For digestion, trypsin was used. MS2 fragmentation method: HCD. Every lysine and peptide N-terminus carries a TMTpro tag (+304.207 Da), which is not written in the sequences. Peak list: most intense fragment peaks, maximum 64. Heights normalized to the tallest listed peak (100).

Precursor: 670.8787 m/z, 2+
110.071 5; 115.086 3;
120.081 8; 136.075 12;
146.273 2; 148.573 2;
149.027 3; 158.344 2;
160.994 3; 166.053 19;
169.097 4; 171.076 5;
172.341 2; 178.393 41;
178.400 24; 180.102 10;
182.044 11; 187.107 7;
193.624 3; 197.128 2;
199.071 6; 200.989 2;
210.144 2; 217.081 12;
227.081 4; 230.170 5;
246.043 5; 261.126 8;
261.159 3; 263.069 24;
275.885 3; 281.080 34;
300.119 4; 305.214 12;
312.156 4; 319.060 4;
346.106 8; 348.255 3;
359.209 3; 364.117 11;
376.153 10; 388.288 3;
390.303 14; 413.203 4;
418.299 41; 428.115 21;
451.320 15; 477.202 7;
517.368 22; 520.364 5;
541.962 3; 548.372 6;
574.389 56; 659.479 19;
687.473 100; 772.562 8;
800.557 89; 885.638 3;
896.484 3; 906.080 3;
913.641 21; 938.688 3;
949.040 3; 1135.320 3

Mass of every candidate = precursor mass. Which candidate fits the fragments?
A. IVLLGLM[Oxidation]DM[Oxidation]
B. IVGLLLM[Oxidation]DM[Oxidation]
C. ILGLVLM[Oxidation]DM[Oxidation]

Candidate B: IVGLLLM[Oxidation]DM[Oxidation].

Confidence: near certain, 99%
Marked peaks: 166.053: y1, 217.081: y2-CH4SO, 261.126: internal-LM[Oxidation], 263.069: y2-H2O, 281.080: y2, 305.214: tag ion, 364.117: y3-CH4SO, 376.153: internal-LM[Oxidation]D, 390.303: a1, 418.299: b1, 428.115: y3, 477.202: y4-CH4SO, 517.368: b2, 574.389: b3, 659.479: a4, 687.473: b4, 772.562: a5, 800.557: b5, 913.641: b6